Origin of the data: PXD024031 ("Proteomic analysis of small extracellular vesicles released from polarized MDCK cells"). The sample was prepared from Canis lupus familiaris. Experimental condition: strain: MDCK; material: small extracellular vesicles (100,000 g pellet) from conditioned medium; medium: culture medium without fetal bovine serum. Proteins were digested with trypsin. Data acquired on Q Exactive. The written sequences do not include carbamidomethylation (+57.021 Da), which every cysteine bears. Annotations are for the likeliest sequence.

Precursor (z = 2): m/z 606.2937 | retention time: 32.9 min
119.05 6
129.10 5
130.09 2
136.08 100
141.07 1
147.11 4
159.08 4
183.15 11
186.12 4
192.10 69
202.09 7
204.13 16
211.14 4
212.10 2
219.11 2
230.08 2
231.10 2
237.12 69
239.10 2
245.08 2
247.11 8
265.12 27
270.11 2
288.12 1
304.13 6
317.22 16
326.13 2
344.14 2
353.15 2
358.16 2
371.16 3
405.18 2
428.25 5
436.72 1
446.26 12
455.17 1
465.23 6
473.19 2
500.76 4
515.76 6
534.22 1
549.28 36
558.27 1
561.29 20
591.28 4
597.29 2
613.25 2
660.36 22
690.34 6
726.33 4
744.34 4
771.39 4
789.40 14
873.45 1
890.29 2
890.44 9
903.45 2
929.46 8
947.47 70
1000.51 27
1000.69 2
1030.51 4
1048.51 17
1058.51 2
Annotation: [(147.11, "y1 +K"), (204.13, "y2 +G"), (317.22, "y3 +L"), (446.26, "y4 +E"), (561.29, "y5 +D"), (660.36, "y6 +V"), (789.40, "y7 +E"), (890.44, "y8 +T"), (947.47, "y9 +G"), (1048.51, "y10 +T"), (265.12, "b2 +YT"), (129.10, "y1-H2O"), (130.09, "y1-NH3"), (186.12, "y2-H2O"), (428.25, "y4-H2O"), (771.39, "y7-H2O"), (436.72, "y8-H2O++"), (929.46, "y9-H2O"), (465.23, "y9-H2O++"), (1030.51, "y10-H2O"), (515.76, "y10-H2O++"), (247.11, "b2-H2O"), (304.13, "b3-H2O"), (405.18, "b4-H2O"), (534.22, "b5-H2O"), (237.12, "a2"), (597.29, "prec-H2O++"), (141.07, "internal-TG-H2O"), (159.08, "internal-TG"), (231.10, "internal-TE"), (245.08, "internal-DE"), (270.11, "internal-GTE-H2O"), (288.12, "internal-GTE"), (326.13, "internal-EVD-H2O"), (344.14, "internal-EVD"), (358.16, "internal-DEL"), (473.19, "internal-EVDE"), (136.08, "Imm-Y")]
Peptide matches:
  YTGTEVDELGK (prob. 99%)
Modified residues: none | Formula: C52H82N12O21 | Precursor mass error: +0.9 ppm | Backbone bonds with an ion: 10 of 10 | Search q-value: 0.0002 | Precursor neutral mass: 1210.573 Da | Order not shown by the fragments: none
Likely also present: LPPNVVEESAR, charge 2, m/z 605.82; its peaks: b2 211.14, y5 591.28, y6 690.34, y8 903.45, y9 1000.51